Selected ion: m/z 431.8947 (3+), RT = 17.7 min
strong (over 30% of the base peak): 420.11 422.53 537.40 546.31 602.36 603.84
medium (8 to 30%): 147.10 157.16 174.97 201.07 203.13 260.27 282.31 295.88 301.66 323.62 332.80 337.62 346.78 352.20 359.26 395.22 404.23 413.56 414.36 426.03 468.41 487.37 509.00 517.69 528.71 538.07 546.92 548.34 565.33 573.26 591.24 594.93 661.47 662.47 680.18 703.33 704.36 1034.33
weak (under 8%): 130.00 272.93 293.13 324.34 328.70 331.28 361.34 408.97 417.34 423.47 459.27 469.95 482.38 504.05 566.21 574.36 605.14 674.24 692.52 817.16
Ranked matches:
1. SDKPYTDQVIK | 99%
Elemental formula: C57H92N14O20
Error: +0.8 ppm
Bond coverage: 9 of 10
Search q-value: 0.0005
Observed mass: 1292.662 Da
Fragment ions: y1-NH3 (130.00), y1 (147.10), b2 (203.13), y2 (260.27), y5++ (301.66), b3 (331.28), b6-H2O++ (337.62), b6++ (346.78), y6++ (352.20), y3 (359.26), b7-H2O++ (395.22), b7++ (404.23), p-H2O+++ (426.03), b8-H2O++ (459.27), b8++ (468.41), y8++ (482.38), y4 (487.37), b9++ (517.69), y9-H2O++ (537.40), y9++ (546.31), b10-H2O++ (565.33), b5-H2O (573.26), b5 (591.24), y10-H2O++ (594.93), y5 (602.36), y10++ (603.84), b6-H2O (674.24), b6 (692.52), y6 (703.33), y6 iso1 (704.36), b9 (1034.33)

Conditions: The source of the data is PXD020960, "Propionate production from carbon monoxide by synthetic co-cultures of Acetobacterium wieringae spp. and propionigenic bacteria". The study's record names Acetobacterium wieringae and Anaerotignum neopropionicum DSM 3847. Sample conditions: strain: Acetobacterium wieringae strain JM + Anaerotignum neopropionicum DSM 3847; material: cell pellet; treatment: carbon monoxide with 20 mM acetate; medium: basal medium with 1 mM formate, 0.1 g/L yeast extract, 20 mM acetate, CO/N2/CO2 (50:30:20) headspace; time: day 15; extract: SDS lysate, in-gel trypsin digest; fraction: gel slice 3. Enzymatic digestion was performed using trypsin. MS instrument: LTQ Orbitrap | fragmentation: CID. Expect fragment mass errors of up to 0.5 m/z.